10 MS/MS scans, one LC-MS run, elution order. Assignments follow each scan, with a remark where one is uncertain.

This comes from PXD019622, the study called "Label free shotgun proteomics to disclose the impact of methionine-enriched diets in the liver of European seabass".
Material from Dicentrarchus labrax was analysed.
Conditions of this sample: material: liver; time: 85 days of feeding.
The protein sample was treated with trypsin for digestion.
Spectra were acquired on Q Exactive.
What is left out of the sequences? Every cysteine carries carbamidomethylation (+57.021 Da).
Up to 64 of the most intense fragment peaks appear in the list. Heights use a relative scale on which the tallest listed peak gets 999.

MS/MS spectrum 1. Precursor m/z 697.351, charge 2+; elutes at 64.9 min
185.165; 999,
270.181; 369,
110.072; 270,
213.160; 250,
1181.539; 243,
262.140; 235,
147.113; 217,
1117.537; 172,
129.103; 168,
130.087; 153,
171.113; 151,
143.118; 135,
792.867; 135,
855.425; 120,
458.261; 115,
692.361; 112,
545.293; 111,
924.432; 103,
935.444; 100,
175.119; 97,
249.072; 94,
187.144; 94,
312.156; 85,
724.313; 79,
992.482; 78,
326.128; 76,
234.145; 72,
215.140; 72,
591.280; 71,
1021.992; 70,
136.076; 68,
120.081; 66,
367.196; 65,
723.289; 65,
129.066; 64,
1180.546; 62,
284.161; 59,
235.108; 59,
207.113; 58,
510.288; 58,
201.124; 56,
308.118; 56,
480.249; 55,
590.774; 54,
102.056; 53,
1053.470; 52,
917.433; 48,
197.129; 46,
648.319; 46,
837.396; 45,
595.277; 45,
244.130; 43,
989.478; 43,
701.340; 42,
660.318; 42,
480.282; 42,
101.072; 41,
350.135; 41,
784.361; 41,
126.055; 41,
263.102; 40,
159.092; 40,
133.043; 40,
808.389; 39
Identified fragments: none made
Peptide call: no reliable match
Neutral mass: 1392.687 Da

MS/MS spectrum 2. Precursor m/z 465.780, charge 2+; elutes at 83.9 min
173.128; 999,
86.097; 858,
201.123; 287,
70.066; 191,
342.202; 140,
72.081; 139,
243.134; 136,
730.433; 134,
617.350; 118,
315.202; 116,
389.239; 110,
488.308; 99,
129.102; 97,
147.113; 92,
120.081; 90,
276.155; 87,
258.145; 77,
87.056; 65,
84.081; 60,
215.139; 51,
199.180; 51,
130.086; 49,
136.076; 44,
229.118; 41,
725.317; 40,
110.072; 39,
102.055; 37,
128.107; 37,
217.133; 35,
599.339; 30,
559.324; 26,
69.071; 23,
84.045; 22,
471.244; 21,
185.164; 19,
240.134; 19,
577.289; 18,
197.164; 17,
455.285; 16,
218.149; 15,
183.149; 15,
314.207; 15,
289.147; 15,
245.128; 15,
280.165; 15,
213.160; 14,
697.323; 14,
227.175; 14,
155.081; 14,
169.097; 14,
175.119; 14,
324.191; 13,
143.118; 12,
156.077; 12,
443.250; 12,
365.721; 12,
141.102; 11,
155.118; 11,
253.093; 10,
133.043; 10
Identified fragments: imm V 72.08, imm E-18 84.05, imm K-17 84.08, imm L/I 86.10, imm E 102.06, y1-18 129.10, y1-17 130.09, y1 147.11, a2 173.13, LL-28 internal 199.18, b2 201.12, LE-28 internal 215.14, LL internal 227.18, EV internal 229.12, LE internal 243.13, b3 314.21, LEV-18 internal 324.19, LEV internal 342.20, y6^2 365.72, b4 443.25, ELEV internal 471.24, y4 488.31, y5-18 599.34, y5 617.35, y6 730.43
Peptide call: SLLELEVK
Match probability: 0.45
Could also be: SLLELVEK - 0.05
The order of two neighbouring residues is in doubt.
Neutral mass: 929.545 Da

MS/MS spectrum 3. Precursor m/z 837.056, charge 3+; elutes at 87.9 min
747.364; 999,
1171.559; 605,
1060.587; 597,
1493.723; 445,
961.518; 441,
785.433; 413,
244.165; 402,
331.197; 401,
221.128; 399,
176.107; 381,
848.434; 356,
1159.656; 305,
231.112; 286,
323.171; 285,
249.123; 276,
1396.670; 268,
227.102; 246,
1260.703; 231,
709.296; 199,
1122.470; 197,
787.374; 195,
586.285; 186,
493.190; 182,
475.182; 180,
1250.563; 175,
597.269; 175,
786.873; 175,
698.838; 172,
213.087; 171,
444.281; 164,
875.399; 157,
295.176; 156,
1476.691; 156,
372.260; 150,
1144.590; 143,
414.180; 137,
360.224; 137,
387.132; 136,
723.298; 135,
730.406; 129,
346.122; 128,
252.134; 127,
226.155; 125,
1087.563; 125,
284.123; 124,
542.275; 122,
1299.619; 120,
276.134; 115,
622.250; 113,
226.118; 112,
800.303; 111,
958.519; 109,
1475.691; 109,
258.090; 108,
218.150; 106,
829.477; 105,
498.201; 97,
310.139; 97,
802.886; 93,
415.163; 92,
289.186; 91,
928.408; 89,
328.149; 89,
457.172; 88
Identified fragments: none made
Peptide call: none found
Neutral mass: 2508.146 Da
Part of the spectrum fits: MGPETVVLTSTDLPSK, 2+, precursor 837.94. Ions: y3 331.20, b4 415.16, y4 444.28, y8 848.43, y9 961.52, y10 1060.59, y11 1159.66, y12 1260.70

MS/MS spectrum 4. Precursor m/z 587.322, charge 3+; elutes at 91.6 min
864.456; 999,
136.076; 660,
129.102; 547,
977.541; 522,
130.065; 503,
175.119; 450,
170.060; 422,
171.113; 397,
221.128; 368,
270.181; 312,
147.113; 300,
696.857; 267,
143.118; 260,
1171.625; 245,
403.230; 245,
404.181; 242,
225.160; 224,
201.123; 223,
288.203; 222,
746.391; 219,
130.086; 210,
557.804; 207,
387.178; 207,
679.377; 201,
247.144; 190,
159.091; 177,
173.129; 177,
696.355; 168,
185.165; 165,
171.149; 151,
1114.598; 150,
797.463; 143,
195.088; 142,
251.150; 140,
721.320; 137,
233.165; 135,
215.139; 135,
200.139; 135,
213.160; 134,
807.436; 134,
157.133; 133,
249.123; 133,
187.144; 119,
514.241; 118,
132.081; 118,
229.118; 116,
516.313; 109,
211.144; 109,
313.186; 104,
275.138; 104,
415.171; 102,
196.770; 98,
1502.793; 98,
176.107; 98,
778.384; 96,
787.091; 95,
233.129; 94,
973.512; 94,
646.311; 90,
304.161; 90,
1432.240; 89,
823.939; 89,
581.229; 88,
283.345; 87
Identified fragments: none made
Peptide call: unassigned
Neutral mass: 1758.944 Da

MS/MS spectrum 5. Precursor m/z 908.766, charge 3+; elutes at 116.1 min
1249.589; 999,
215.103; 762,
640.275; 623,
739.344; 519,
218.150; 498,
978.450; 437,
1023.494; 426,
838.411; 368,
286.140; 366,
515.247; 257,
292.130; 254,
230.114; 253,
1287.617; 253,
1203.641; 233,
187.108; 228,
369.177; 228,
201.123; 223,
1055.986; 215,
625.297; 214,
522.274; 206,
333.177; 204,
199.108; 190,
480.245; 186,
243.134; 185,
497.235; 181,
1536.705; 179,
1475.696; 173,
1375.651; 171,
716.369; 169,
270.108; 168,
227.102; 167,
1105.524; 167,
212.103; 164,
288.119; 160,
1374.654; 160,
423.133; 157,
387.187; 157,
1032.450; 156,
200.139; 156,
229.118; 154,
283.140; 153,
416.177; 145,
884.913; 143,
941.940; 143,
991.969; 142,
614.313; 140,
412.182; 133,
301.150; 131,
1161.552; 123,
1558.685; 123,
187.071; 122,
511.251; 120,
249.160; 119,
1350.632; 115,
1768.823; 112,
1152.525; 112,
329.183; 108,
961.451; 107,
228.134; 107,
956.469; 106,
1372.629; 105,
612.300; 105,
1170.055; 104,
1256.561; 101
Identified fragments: none made
Peptide call: none found
Neutral mass: 2723.276 Da

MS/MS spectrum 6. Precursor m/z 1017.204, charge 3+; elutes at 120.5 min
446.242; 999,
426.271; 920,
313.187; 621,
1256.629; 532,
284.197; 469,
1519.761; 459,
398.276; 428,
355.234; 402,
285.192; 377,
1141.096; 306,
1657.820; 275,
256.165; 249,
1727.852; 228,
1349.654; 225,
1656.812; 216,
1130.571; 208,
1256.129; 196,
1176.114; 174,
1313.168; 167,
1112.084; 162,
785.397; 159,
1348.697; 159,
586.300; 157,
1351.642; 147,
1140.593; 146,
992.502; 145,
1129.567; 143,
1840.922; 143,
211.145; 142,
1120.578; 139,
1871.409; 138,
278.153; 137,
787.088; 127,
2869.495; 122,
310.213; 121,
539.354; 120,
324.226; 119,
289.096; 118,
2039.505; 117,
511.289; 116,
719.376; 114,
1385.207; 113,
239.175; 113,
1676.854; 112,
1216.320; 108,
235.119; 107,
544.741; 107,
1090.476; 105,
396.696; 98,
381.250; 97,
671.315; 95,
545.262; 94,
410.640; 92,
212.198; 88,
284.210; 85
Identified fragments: none made
Peptide call: unidentified
Neutral mass: 3048.590 Da

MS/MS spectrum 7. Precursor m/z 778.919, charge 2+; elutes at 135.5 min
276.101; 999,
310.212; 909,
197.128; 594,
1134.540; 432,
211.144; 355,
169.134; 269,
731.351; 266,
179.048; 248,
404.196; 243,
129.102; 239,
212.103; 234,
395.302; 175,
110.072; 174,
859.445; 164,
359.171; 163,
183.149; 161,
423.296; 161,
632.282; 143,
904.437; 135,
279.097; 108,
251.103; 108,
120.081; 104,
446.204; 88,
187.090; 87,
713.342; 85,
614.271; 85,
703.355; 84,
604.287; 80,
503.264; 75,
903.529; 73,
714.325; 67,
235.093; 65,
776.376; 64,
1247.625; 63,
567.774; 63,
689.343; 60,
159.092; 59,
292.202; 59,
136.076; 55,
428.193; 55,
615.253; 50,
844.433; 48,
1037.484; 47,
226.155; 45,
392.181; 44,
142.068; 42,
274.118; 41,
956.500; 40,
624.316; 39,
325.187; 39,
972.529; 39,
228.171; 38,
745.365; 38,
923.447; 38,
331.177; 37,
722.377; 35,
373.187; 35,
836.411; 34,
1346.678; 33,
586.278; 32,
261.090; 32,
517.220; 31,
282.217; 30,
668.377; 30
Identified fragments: none made
Peptide call: unidentified
Neutral mass: 1555.823 Da

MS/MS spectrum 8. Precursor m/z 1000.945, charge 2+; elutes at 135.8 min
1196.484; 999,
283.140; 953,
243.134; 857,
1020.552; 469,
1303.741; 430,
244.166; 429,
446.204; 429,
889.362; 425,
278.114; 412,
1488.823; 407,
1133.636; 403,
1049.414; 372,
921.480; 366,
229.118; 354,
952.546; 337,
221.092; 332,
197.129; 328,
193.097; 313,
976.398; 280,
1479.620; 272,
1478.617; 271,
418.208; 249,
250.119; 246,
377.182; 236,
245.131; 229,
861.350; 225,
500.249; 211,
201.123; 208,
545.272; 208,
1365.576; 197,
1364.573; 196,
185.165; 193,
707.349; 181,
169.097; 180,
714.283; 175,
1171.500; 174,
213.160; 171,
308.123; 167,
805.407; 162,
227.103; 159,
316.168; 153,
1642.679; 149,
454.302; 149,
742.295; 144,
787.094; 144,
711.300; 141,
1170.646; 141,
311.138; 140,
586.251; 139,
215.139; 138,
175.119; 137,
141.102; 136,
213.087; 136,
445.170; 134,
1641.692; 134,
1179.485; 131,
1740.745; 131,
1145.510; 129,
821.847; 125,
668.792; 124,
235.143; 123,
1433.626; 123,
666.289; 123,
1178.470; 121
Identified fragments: none made
Peptide call: unassigned
Neutral mass: 1999.875 Da

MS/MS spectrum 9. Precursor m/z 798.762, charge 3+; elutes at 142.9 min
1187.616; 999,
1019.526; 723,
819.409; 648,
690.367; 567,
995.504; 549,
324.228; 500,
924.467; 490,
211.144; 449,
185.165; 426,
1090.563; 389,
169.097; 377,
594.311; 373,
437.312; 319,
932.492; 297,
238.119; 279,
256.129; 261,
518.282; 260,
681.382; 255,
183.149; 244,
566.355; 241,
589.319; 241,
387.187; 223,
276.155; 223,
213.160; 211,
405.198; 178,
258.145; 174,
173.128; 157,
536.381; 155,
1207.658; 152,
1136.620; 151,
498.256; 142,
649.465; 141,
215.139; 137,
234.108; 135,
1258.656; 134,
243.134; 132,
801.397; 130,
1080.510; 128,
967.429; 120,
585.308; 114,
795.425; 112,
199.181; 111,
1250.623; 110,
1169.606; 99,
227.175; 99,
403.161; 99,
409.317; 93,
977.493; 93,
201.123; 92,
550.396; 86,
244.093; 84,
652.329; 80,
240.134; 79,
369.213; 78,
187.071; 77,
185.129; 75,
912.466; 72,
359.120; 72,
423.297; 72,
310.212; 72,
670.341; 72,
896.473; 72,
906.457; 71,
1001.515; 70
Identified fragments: none made
Peptide call: not identified
Neutral mass: 2393.264 Da

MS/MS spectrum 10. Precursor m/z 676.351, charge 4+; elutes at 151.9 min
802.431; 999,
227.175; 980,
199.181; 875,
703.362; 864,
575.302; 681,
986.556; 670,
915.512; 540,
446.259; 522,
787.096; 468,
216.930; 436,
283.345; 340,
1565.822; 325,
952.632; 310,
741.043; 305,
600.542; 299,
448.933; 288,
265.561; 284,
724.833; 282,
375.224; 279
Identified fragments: a2 199.18, b2 227.18, y3 375.22, y4 446.26, y5 575.30, y6 703.36, y7 802.43, y8 915.51, y9 986.56
Peptide call: ILLLDMATSALDNESEAIVQEALDK
Match probability: 0.90
Modifications: none
Molecular formula: C116H196N28O43S
Neutral mass: 2701.375 Da